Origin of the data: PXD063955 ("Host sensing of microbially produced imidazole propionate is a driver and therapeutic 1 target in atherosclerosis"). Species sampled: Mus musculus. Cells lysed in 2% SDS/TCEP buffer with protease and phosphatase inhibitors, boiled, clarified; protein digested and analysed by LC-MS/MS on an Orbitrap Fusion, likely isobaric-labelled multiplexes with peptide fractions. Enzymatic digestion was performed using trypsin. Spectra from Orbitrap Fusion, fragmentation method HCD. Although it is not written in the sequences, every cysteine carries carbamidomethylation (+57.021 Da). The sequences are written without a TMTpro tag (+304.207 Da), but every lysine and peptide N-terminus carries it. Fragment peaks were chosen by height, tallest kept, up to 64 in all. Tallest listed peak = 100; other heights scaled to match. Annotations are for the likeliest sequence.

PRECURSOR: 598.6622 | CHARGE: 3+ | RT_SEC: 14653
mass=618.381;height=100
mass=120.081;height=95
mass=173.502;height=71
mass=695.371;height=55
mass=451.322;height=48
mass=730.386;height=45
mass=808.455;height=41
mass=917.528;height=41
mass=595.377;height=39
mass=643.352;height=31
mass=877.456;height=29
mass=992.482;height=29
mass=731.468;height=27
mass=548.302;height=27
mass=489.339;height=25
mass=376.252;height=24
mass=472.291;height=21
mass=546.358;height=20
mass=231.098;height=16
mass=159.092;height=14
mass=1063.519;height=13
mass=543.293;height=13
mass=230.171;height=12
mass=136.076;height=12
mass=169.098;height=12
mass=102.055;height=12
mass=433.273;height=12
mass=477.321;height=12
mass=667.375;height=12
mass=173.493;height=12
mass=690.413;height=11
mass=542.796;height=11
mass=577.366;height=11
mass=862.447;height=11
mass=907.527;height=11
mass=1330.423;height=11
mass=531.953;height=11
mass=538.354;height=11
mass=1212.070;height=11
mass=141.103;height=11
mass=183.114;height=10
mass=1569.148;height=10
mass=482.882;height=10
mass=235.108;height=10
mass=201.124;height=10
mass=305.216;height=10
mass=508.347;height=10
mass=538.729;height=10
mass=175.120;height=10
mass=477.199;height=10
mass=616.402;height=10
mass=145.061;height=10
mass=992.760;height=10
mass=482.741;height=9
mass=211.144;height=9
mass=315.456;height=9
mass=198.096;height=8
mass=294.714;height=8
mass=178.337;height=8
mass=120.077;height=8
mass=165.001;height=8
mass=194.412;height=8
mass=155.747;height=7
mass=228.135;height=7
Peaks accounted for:
* 175.120 = y1 +R
* 472.291 = y4 +PLS
* 643.352 = y6 +GN
* 730.386 = y7 +S
* 877.456 = y8 +F
* 992.482 = y9 +D
* 1063.519 = y10 +A
* 376.252 = b1 +A
* 489.339 = b2 +L
* 618.381 = b3 +E
* 731.468 = b4 +I
* 917.528 = b6 +AD
* 228.135 = y4-NH3 2+
* 102.055 = immonium E
* 120.081 = immonium F
* 305.216 = whole tag
Candidates, best first: {"ALEIADFSGNPLSR": 0.99}
Modified residues: only the fixed ones | Theoretical neutral mass: 1792.9644 Da | Matched intensity: 41% | Cleavages seen: 10 of 13 | Source protein: Protein scribble homolog (Scrib, Q80U72) | Species: Mus musculus | Measured neutral mass: 1792.965 Da | Residues the ladder does not order: G9-N10, P11-S13